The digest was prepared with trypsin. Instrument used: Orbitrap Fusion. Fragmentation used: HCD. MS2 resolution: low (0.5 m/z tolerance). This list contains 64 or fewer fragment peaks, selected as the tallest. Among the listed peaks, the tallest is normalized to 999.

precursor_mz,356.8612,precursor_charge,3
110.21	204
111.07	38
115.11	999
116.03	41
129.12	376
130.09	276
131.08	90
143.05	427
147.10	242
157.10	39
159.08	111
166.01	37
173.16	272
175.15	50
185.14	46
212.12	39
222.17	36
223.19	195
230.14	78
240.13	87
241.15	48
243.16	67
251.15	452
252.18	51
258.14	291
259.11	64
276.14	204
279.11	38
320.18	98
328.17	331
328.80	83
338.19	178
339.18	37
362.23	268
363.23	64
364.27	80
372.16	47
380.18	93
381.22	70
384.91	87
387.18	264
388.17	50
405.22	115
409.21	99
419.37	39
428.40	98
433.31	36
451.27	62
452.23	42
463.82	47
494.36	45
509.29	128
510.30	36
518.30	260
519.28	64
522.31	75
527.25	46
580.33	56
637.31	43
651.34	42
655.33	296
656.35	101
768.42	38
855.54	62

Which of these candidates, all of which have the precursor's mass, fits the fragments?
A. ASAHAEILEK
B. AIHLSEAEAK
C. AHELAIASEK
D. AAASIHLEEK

Best fit: D
The matched b and y ions number 4 for A, 4 for B, 6 for C and 12 for D.

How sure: firm, 99%
Assigned peaks: {"115.11": "a2", "129.12": "y1-H2O", "143.05": "b2", "147.10": "y1", "258.14": "y2-H2O", "276.14": "y2", "328.17": "y5(2+)", "384.91": "y6(2+)", "387.18": "y3-H2O", "405.22": "y3", "428.40": "y7(2+)", "463.82": "y8(2+)", "518.30": "y4", "519.28": "y4+i", "637.31": "y5-H2O", "655.33": "y5", "656.35": "y5+i", "768.42": "y6", "855.54": "y7"}